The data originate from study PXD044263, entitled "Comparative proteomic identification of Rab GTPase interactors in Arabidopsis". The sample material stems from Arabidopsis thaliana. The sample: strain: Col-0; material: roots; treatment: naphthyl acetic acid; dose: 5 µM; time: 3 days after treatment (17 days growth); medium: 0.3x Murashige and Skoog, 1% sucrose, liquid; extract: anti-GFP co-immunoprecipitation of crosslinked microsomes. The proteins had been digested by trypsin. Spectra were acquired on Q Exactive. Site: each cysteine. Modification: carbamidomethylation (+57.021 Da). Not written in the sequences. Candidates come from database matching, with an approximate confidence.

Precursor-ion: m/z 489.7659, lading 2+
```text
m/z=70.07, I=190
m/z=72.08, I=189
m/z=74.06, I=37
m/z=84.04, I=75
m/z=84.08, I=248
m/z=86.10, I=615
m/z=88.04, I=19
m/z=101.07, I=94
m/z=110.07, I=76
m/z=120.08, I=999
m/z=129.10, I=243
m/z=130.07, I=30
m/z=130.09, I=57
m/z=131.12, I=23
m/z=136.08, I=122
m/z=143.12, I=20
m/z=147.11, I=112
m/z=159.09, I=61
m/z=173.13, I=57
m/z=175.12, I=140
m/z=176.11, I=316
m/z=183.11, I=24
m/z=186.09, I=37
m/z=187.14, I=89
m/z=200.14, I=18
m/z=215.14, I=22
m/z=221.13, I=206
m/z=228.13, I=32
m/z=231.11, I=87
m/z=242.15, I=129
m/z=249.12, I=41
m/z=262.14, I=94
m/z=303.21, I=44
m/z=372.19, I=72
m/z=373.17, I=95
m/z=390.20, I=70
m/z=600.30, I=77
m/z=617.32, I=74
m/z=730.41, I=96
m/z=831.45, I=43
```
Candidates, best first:
1. FTLQVQDK, probability 99%
Mods: none
Formula: C44H71N11O14
Theoretical neutral mass: 977.5182 Da
Precursor error: -1.0 ppm
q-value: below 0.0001
Measured neutral mass: 977.517 Da
Ions assigned: Imm-V 72.08, Imm-T 74.06, Imm-Q-NH3 84.04, Imm-K-NH3 84.08, Imm-L/I 86.10, Imm-D 88.04, Imm-Q 101.07, Imm-F 120.08, y1-H2O 129.10, y1-NH3 130.09, y1 147.11, internal TL-CO 187.14, internal QV-CO 200.14, internal TL 215.14, a2 221.13, internal QV 228.13, b2-H2O 231.11, internal LQ 242.15, b2 249.12, y2 262.14, y3-H2O 372.19, y3-NH3 373.17, y3 390.20, y5-NH3 600.30, y5 617.32, y6 730.41, y7 831.45